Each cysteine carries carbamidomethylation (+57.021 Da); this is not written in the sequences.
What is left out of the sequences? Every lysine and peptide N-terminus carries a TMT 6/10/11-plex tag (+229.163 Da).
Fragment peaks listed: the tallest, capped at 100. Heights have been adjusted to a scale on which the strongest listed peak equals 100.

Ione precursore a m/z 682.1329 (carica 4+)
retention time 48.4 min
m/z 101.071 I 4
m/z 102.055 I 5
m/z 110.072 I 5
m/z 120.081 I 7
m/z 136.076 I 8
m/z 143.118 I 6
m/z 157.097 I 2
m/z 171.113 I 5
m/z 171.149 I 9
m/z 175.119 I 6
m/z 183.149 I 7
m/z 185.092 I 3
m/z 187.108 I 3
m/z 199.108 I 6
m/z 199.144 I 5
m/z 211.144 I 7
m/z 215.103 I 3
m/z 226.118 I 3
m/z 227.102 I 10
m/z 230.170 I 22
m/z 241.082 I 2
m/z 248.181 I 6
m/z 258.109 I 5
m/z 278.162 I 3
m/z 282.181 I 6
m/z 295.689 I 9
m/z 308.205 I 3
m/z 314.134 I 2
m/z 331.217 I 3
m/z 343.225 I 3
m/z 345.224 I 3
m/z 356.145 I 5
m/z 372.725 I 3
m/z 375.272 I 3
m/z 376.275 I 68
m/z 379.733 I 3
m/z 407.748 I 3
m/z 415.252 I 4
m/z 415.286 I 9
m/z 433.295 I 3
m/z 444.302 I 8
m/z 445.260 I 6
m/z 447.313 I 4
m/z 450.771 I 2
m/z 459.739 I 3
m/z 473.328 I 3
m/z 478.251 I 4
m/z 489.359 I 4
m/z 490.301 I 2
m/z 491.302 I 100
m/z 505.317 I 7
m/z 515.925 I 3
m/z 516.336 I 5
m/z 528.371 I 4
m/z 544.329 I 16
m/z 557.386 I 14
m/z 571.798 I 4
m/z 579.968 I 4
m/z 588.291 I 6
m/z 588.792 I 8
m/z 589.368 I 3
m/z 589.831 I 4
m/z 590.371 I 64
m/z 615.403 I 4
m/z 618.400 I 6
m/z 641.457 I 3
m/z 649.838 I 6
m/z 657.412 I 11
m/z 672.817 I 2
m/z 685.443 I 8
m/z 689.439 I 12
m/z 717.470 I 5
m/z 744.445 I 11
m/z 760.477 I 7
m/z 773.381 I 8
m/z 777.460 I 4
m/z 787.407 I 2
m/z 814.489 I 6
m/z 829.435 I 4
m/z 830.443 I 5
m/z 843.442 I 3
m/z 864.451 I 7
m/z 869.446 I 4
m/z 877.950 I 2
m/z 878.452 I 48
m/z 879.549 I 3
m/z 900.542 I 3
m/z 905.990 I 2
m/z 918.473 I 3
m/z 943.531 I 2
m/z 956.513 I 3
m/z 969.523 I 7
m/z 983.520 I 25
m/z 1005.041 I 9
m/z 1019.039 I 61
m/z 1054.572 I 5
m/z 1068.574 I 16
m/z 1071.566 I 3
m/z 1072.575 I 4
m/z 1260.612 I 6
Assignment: TLLQETDDDERPLPLAVVDK
Confidence: 99%
Other possibilities: -
Chemical formula: C114[13C]8H203N27[15N]2O40
Share of listed intensity explained: 65%
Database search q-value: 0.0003
Measured neutral mass: 2724.502 Da
Annotation: 101.07 is imm. Q; 102.06 is imm. E; 143.12 is internal-AV-CO; 171.11 is internal-AV; 171.15 is internal-VV-CO; 183.15 is internal-PL-CO; 187.11 is internal-VD-CO; 199.14 is internal-VV; 211.14 is internal-PL; 215.10 is internal-VD; 230.17 is tag ion; 258.11 is internal-QE; 282.18 is internal-PLA; 295.69 is y(3)++; 331.22 is b(1)+; 345.22 is y(4)++; 376.28 is y(1)+; 444.30 is b(2)+; 491.30 is y(2)+; 557.39 is b(3)+; 590.37 is y(3)+; 685.44 is b(4)+; 689.44 is y(4)+; 760.48 is y(5)+; 773.38 is b(11)++; 814.49 is b(5)+; 869.45 is b(13)-H2O++; 878.45 is b(13)++; 905.99 is y(14)++; 918.47 is b(14)-NH3++; 956.51 is y(15)++; 983.52 is b(15)++; 1019.04 is b(16)++; 1068.57 is b(17)++; 1260.61 is b(9)+

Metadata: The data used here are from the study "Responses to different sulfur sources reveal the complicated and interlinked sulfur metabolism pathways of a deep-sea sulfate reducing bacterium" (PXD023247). Biological source: Oceanidesulfovibrio marinus. Conditions of this sample: run type: fraction series; strain: CS1; material: cells. The peptides result from digestion with trypsin. Tandem mass spectra were obtained on Q Exactive Plus by means of HCD fragmentation.